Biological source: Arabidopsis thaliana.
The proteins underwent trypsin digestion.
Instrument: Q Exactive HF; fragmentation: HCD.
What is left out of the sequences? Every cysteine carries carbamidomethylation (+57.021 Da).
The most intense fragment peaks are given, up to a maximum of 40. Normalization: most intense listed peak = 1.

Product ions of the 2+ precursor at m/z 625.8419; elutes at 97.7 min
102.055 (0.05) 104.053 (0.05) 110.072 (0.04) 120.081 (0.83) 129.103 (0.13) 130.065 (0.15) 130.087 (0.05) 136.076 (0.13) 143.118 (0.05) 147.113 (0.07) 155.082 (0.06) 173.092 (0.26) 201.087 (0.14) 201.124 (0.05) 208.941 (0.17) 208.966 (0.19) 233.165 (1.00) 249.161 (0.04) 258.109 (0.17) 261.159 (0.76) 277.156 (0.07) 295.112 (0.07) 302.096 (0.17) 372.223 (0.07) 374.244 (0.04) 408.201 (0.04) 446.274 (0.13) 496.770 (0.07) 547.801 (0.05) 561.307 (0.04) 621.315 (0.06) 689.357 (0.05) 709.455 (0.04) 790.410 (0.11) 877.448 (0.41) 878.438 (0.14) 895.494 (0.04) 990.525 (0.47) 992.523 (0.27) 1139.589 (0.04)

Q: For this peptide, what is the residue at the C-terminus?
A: That is lysine (K).

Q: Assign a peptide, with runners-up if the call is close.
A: LFLSTQDWLK, probability 99%

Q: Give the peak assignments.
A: y1 +K (147.113); y3 +WL (446.274); y4 +D (561.307); y5 +Q (689.357); y6 +T (790.410); y7 +S (877.448); y8 +L (990.525); b2 +LF (261.159); b3 +L (374.244); y1-H2O (129.103); y1-NH3 (130.087); a2 (233.165); int. LS (201.124); imm(F) (120.081)

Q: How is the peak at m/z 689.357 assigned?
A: At m/z 689.357 the ion is y5, which denotes the last 5 residues (QDWLK), charge 1+.

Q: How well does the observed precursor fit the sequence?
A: The computed m/z is 625.8426; the error is therefore -1.1 ppm.

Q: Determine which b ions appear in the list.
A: b2 and b3.